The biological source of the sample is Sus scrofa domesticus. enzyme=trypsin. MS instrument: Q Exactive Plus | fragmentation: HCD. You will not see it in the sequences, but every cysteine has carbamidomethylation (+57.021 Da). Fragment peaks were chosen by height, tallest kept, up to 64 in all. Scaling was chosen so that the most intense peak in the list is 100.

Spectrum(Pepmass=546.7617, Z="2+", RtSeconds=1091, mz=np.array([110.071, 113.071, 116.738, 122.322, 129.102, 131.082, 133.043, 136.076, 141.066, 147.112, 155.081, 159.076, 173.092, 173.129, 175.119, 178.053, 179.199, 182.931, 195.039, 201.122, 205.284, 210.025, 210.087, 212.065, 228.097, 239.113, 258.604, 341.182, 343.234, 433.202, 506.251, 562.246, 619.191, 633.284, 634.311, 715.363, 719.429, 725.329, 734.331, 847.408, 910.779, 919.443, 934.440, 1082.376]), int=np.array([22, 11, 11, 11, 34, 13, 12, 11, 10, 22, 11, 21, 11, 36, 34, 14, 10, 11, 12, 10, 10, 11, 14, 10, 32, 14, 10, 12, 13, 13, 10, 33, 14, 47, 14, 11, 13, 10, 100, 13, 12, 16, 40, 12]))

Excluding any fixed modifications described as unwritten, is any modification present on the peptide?
No reportable modification.

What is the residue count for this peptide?
It has 10 residues.

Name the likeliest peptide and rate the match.
GTSLTAEEER (prob. 99%)

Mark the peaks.
a2 (131.082), b2-H2O (141.066), int. TA-H2O (155.081), b2 (159.076), int. TA (173.092), int. SL-CO (173.129), y1 (175.119), int. SL (201.122), b3-H2O (228.097), b4-H2O (341.182), y3 (433.202), y4 (562.246), y5 (633.284), y6 (734.331), y7 (847.408), y8 (934.440)